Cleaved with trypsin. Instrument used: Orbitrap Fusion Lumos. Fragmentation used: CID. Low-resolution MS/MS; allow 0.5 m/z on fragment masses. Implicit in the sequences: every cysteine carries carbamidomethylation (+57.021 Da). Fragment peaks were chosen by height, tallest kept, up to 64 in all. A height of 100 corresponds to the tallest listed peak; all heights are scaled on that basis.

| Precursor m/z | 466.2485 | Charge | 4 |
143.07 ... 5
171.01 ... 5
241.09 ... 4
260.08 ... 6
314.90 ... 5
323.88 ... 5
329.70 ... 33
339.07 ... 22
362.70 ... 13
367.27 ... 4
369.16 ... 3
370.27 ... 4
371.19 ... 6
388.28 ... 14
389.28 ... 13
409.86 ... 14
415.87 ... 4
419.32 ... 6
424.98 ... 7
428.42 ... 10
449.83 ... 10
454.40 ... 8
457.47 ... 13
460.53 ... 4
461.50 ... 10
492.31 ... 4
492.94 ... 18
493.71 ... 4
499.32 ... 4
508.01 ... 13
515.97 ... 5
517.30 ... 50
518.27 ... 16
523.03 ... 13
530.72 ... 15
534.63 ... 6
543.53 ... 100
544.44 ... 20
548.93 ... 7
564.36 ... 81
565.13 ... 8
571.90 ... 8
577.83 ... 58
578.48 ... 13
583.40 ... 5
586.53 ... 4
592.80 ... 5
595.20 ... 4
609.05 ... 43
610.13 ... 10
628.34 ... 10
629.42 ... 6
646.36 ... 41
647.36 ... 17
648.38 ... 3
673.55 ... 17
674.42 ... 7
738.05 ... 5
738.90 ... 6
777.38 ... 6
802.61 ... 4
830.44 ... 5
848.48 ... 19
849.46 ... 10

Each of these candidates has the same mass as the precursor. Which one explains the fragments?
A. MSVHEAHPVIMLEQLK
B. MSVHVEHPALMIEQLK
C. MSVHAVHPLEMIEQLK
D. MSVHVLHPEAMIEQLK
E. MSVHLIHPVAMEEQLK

E fits best. Matched b and y ions: 11 for A, 11 for B, 10 for C, 10 for D and 23 for E.

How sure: confident
What each peak is: {"b10^2+": 543.53, "y15^3+": 577.83, "y4": 517.30, "b11^2+": 609.05, "y5": 646.36, "b9^3+": 339.07, "y7": 848.48, "b12^2+": 673.55, "y5 13C": 647.36, "y4 13C": 518.27, "y3": 388.28, "b7^2+": 409.86, "b10^3+": 362.70, "b9^2+": 508.01, "y9^2+": 523.03, "y5-18": 628.34, "y7 13C": 849.46, "y6": 777.38, "y2": 260.08, "y7-18": 830.44, "b13^2+": 738.05, "y3-18": 370.27}